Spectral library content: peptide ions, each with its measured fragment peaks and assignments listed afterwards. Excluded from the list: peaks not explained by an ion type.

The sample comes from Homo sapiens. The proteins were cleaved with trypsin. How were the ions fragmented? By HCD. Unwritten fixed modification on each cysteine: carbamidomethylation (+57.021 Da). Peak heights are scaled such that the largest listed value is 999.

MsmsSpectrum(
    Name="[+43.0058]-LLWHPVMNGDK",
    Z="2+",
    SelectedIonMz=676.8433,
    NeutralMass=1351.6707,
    mz=np.array([110.0716, 129.1023, 130.0864, 147.1127, 157.0971, 159.0916, 242.1853, 262.1398, 270.1810, 272.1758, 296.1504, 300.1704, 319.1610, 324.1453, 433.2038, 437.2299, 440.2097, 449.2156, 456.2600, 533.7407, 542.2556, 564.2451, 565.3259, 593.3187, 598.7969, 614.2626, 663.3139, 668.3289, 743.3400, 760.3653, 879.4142, 897.4223, 1083.5034, 1206.5731]),
    height=np.array([409, 188, 46, 114, 279, 537, 28, 37, 307, 35, 78, 42, 51, 141, 55, 49, 32, 220, 79, 34, 213, 78, 50, 149, 141, 27, 40, 125, 31, 999, 73, 337, 159, 25]),
    ann=["immonium H", "a1+", "y1-NH3+", "y1+", "b1+", "immonium W", "a2+", "y2+", "b2+", "internal-LW-CO", "internal-WH-CO", "internal-LW", "y3+", "internal-WH", "y4+", "internal-LWH", "y8-H2O++", "y8++", "b3+", "y9-NH3++", "y9++", "y5+", "a4+", "b4+", "y10++", "internal-PVMNGD", "y6+", "precursor-NH3++", "y7-NH3+", "y7+", "y8-H2O+", "y8+", "y9+", "b10+"]
)
Confidence: 99%

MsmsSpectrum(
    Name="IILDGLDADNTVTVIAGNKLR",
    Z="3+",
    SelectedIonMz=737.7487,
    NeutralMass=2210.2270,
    mz=np.array([175.1185, 199.1801, 227.1749, 286.1390, 399.2232, 512.3069, 587.3589, 658.3978, 771.4828, 793.9293, 870.5489, 878.9803, 879.4805, 936.4957, 971.5966, 993.0319, 1070.6589]),
    height=np.array([134, 999, 602, 150, 73, 61, 110, 149, 144, 115, 55, 102, 170, 130, 176, 230, 59]),
    ann=["y1+", "a2+", "b2+", "internal-LDG", "internal-ILDG", "b5+", "y5+", "y6+", "y7+", "y15++", "y8+", "y17++", "y17++ isotope", "y18++", "y9+", "y19++", "y10+"]
)
Confidence: 99%

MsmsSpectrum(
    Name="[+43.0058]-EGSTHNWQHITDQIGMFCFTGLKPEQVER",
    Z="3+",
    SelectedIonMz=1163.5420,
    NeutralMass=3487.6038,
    mz=np.array([110.0711, 175.1186, 304.1609, 403.2301, 443.2412, 527.2190, 531.2878, 555.2145, 578.8197, 652.3516, 669.2577, 725.3094, 732.3691, 757.3829, 780.8281, 789.3371, 805.9013, 845.8807, 855.3388, 865.8811, 874.3918, 885.4787, 899.9321, 939.9145, 956.4708, 966.3664, 983.3942, 998.5621, 1020.5062, 1021.0045, 1055.5823, 1120.4530, 1128.5404, 1156.6298, 1157.8695, 1158.1997, 1233.5352, 1253.6171, 1303.6970, 1449.6110, 1463.7281, 1610.7965]),
    height=np.array([80, 194, 55, 38, 36, 33, 87, 92, 41, 29, 152, 53, 56, 999, 38, 136, 81, 72, 102, 41, 135, 298, 81, 44, 32, 33, 124, 84, 53, 81, 293, 73, 53, 233, 30, 79, 89, 45, 101, 44, 75, 31]),
    ann=["immonium H", "y1+", "y2+", "y3+", "y7++", "a5+", "y4+", "b5+", "y10++", "y11++", "b6+", "b12++", "y12++", "y6+", "b13-NH3++", "b13++", "y13++", "b14++", "b7+", "b15-NH3++", "b15++", "y7+", "y15++", "b16++", "y16++", "b8-NH3+", "b8+", "y8+", "y17++", "y17++ isotope", "y9+", "b9+", "y19++", "y10+", "precursor-NH3+++", "precursor-NH3+++ isotope", "b10+", "y21++", "y11+", "b12+", "y12+", "y13+"]
)
Confidence: 99%